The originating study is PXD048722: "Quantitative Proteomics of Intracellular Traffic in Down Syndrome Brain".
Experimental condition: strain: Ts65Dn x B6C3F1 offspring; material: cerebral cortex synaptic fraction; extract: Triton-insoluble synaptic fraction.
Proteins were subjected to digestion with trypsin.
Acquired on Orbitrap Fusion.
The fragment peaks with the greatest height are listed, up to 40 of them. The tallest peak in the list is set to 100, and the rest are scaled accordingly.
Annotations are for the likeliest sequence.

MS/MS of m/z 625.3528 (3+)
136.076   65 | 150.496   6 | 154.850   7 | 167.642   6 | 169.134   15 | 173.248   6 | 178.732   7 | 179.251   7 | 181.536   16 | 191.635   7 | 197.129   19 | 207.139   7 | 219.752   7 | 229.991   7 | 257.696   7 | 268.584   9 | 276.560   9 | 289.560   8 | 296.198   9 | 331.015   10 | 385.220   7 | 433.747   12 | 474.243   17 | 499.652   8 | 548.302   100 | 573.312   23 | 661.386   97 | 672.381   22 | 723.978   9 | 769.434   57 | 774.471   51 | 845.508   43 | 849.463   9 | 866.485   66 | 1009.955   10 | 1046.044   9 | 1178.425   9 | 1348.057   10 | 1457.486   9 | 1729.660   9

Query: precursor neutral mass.
Computed: 1873.037 Da. Method: (m/z − 1.00728) × 3.

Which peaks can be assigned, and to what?
y5 = 474.243, y6 = 573.312, y7 = 672.381, y8 = 769.434, y8++ = 385.220, y9 = 866.485, y9++ = 433.747, b3 = 548.302, b4 = 661.386, b5 = 774.471, b6 = 845.508, y9-NH3 = 849.463, int(PV-CO) = 169.134, int(PV) = 197.129, int(PVV) = 296.198, imm. Y = 136.076

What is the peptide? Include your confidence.
[TMTpro]-GADILAYPPVVAGGNR
Assignment confidence: very high, 99%

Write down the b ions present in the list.
b3, b4, b5 and b6.

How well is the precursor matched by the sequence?
m/z (calc) = 625.3534; error = -0.9 ppm.

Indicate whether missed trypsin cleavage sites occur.
The peptide contains none.

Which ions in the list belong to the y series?
y5, y6, y7, y8 and y9.